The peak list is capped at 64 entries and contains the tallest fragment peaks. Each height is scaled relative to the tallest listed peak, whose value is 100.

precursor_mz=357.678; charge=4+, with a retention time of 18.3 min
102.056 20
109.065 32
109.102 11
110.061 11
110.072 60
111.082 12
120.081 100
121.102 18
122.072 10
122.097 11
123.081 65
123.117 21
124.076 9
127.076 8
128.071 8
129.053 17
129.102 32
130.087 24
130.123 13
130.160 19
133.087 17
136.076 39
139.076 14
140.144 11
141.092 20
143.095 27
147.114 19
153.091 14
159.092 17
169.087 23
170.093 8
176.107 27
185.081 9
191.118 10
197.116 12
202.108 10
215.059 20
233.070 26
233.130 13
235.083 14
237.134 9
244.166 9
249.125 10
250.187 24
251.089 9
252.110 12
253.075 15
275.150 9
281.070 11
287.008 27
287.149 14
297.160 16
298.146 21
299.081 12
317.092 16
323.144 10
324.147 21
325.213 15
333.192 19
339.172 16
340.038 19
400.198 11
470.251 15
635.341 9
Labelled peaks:
m/z 102.056: imm E
m/z 110.072: imm H
m/z 120.081: imm F
m/z 129.102: y1-H2O+
m/z 130.087: y1-NH3+
m/z 136.076: imm Y
m/z 147.114: y1+
m/z 159.092: imm W
m/z 323.144: b3+
m/z 333.192: y2+
m/z 400.198: internal YVH
m/z 470.251: y3+
Sequence: ANHFEPYVHWK
Conf.: strong, 90%
Other contenders: none close
PTMs: none | Formula: C69H90N18O16 | Calculated monoisotopic mass: 1426.6782 Da | Share of listed intensity explained: 30% | Bonds covered: 4 of 10 | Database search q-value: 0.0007 | Observed mass: 1426.683 Da

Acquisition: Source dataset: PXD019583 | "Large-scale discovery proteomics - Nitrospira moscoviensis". The analysed material came from Nitrospira moscoviensis. Sample details: strain: M-1; genome: NZ_CP011801.1; material: cells; medium: NOB mineral salts medium with nitrite; setting: membrane bioreactor, steady state; extract: membrane protein fraction (DDM solubilised). Protease for the digest: trypsin. The instrument used was Q Exactive.